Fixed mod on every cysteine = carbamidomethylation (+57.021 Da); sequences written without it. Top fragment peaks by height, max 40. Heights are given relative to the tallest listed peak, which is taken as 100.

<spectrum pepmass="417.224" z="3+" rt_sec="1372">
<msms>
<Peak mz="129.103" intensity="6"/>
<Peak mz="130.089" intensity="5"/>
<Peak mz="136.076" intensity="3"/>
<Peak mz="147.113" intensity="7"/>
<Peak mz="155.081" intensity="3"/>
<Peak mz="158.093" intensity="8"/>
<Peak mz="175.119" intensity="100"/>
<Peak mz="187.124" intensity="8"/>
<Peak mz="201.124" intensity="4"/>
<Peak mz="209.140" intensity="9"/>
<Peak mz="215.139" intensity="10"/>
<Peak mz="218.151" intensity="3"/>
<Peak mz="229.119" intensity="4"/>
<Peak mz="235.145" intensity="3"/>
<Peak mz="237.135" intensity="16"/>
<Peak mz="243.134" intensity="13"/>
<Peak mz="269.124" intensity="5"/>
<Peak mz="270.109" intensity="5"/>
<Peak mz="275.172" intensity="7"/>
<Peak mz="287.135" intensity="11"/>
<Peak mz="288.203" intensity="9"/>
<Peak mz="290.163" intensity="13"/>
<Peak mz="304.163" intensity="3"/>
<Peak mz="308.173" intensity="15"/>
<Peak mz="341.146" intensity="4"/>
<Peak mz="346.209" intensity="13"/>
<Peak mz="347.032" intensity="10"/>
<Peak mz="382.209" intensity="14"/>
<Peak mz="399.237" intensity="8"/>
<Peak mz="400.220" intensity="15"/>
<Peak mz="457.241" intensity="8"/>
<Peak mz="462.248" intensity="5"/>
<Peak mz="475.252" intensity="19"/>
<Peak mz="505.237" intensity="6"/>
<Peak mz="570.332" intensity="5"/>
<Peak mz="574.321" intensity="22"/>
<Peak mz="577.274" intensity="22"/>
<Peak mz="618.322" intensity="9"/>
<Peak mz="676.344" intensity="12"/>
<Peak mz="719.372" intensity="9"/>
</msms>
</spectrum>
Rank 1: HVAPGDVVEAGAK (confidence 99%)
Elemental formula: C54H88N16O18; Calculated mass: 1248.6463 Da; Bond coverage: 10 of 12; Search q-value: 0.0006; Source protein: Succinylglutamate desuccinylase/Aspartoacylase catalytic domain-containing protein (BruAb1_0312, Q57F72); Protein's organism: Brucella abortus; Measured neutral mass: 1248.650 Da; Stretches of unproven order: H1-V2, P4-G5
What each peak is: 129.103 [y1-H2O]; 147.113 [y1]; 201.124 [y2-NH3]; 209.140 [a2]; 218.151 [y2]; 237.135 [b2]; 270.109 [internal PGD]; 275.172 [y3]; 290.163 [b3-H2O]; 308.173 [b3]; 341.146 [internal APGD]; 346.209 [y4]; 457.241 [y5-H2O]; 462.248 [b5]; 475.252 [y5]; 574.321 [y6]; 577.274 [b6]; 676.344 [b7]

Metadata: Organism: Brucella abortus. Sample details: strain: 104-M; material: cells. Proteins were cut into peptides with trypsin. These spectra were measured on Q Exactive.